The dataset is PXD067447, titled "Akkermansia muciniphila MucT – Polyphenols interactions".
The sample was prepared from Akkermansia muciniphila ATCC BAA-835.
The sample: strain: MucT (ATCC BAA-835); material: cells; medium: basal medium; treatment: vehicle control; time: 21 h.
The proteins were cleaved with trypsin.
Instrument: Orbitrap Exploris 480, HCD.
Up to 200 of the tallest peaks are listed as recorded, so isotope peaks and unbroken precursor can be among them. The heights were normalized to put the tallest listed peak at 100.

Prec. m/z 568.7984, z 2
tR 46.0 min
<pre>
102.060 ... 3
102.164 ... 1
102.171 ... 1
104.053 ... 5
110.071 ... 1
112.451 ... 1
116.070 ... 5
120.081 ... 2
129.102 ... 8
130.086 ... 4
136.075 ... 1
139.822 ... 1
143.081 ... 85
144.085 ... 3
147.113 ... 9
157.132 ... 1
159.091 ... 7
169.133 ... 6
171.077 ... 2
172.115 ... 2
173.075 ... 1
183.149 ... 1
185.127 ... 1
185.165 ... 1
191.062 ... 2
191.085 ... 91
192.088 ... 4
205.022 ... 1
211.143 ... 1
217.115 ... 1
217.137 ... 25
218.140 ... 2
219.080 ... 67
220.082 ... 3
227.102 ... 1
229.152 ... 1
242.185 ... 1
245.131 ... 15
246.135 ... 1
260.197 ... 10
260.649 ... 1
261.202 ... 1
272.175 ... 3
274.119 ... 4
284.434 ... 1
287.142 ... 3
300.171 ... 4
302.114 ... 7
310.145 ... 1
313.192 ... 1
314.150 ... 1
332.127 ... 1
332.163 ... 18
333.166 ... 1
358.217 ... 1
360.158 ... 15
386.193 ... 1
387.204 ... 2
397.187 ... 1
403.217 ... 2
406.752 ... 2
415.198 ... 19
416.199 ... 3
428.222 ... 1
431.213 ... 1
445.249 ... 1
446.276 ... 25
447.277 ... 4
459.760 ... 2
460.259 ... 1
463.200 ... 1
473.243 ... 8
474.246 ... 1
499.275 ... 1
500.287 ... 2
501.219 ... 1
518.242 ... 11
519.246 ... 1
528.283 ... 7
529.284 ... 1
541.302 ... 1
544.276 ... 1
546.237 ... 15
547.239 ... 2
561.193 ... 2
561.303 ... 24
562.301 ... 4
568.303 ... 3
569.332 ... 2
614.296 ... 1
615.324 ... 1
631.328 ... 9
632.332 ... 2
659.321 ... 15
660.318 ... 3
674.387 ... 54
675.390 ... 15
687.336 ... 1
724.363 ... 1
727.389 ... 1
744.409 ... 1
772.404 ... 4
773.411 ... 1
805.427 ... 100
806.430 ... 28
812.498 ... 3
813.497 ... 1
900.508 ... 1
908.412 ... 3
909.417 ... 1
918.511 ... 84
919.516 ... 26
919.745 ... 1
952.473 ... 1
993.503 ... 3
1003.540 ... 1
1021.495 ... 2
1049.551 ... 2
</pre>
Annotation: Imm-M = 104.053 | y1-H2O = 129.102 | y1-NH3 = 130.086 | y1 = 147.113 | Imm-W = 159.091 | a2 = 191.085 | a2 13C = 192.088 | internal-MI-CO = 217.137 | internal-MI-CO 13C = 218.140 | b2 = 219.080 | b2 13C = 220.082 | y2-H2O = 242.185 | internal-MI = 245.131 | internal-MI 13C = 246.135 | y2 = 260.197 | y2 13C = 261.202 | internal-WL-CO = 272.175 | internal-DW-CO = 274.119 | internal-WL = 300.171 | internal-DW = 302.114 | b3-H2O = 314.150 | b3 = 332.163 | b3 13C = 333.166 | internal-IML = 358.217 | internal-MLD = 360.158 | y6 2+ = 403.217 | internal-LDW = 415.198 | internal-LDW 13C = 416.199 | y3 = 446.276 | y3 13C = 447.277 | y7 2+ = 459.760 | y7 2+ 13C = 460.259 | b4 = 463.200 | internal-IMLD = 473.243 | internal-IMLD 13C = 474.246 | internal-LDWL = 528.283 | internal-LDWL 13C = 529.284 | y4-NH3 = 544.276 | internal-MLDW = 546.237 | internal-MLDW 13C = 547.239 | y4 = 561.303 | y5 = 674.387 | y5 13C = 675.390 | y6 = 805.427 | y6 13C = 806.430 | y7-H2O = 900.508 | y7 = 918.511 | y7 13C = 919.516 | y8 = 1049.551
Sequence: SMIMLDWLK
Probability correct: 0.99
Chemical formula: C52H85N11O13S2
Calculated mass: 1135.5770 Da
Share of listed intensity explained: 76%
Cleavages seen: 8 of 8
Taxon: Akkermansia muciniphila
Stretches of unproven order: none